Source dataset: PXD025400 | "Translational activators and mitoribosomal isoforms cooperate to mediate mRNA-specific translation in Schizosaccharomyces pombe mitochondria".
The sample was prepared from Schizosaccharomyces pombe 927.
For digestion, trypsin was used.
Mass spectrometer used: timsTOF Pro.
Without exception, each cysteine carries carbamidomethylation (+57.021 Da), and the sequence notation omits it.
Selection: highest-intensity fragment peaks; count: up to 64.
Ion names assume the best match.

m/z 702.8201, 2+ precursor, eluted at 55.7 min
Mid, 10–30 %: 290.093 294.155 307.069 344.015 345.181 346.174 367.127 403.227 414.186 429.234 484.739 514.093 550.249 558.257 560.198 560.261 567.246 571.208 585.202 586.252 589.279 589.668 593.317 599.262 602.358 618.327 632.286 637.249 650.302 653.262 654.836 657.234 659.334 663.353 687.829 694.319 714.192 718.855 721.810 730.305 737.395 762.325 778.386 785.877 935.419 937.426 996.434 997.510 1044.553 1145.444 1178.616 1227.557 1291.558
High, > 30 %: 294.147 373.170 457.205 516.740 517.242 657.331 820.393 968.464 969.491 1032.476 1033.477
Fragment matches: 294.147 y(2); 457.205 y(3); 657.331 y(5); 820.393 y(6); 935.419 y(7); 1032.476 y(8); 516.740 y(8)^2; 560.261 y(9)^2; 1291.558 y(11); 373.170 b(4); 484.739 y(8)-CH4SO^2; 1227.557 y(11)-CH4SO; 567.246 b(6)-H2O; 730.305 b(7)-H2O; 694.319 prec-NH3^2; 1033.477 y(8) isotope
Possible peptides:
- IGDSPDYSIYM[Oxidation]K | confident
Theoretical neutral mass: 1403.6279 Da; Mass error: -1.6 ppm; Matched intensity: 35%; Source protein: Protein arginine N-methyltransferase skb1 (skb1, P78963); Organism: Schizosaccharomyces pombe; Precursor neutral mass: 1403.626 Da; Residues whose order the peaks leave open: G2-D3, S8-I9, M11-K12